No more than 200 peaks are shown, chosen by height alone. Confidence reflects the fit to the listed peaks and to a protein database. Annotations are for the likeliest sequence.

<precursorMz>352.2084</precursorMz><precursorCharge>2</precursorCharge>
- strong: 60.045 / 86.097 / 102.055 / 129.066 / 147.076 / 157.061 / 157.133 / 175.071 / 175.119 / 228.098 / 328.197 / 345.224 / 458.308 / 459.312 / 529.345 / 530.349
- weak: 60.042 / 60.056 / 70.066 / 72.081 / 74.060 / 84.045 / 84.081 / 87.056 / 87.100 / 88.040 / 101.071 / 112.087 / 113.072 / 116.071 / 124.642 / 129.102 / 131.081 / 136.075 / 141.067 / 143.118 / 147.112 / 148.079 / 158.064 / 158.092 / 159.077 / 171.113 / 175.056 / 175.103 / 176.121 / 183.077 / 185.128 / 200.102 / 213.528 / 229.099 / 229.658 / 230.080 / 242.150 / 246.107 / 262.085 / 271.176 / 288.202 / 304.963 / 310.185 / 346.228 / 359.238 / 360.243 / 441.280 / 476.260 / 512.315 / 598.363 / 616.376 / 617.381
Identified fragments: 175.119 -> y1 +R, 288.202 -> y2 +I, 345.224 -> y3 +G, 458.308 -> y4 +L, 229.658 -> y4 2+, 529.345 -> y5 +A, 616.376 -> y6 +S, 175.071 -> b2 +SS, 246.107 -> b3 +A, 158.092 -> y1-NH3, 271.176 -> y2-NH3, 328.197 -> y3-NH3, 441.280 -> y4-NH3, 512.315 -> y5-NH3, 598.363 -> y6-H2O, 157.061 -> b2-H2O, 228.098 -> b3-H2O, 60.045 -> a1, 147.076 -> a2, 131.081 -> int. SA-CO, 141.067 -> int. SA-H2O, 143.118 -> int. LG-CO, 157.133 -> int. AL-CO, 159.077 -> int. SA, 171.113 -> int. LG, 185.128 -> int. AL, 242.150 -> int. ALG, 86.097 -> imm L/I, 112.087 -> imm R-NH3, 87.100 -> imm L/I M+1, 148.079 -> a2 M+1, 158.064 -> b2-H2O M+1, 176.121 -> y1 M+1, 229.099 -> b3-H2O M+1, 346.228 -> y3 M+1, 459.312 -> y4 M+1, 530.349 -> y5 M+1, 617.381 -> y6 M+1
Candidates: {"SSALGIR": "very strong"}
PTMs: none | Formula: C29H54N10O10 | Theoretical neutral mass: 702.4024 Da | Backbone bonds with an ion: 6 of 6 | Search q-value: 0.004 | Species: Dreissena polymorpha | Precursor neutral mass: 702.402 Da | Residues whose order the peaks leave open: none

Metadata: This one is from Dreissena polymorpha. Protein digestion was performed with trypsin. Acquisition instrument: Q Exactive.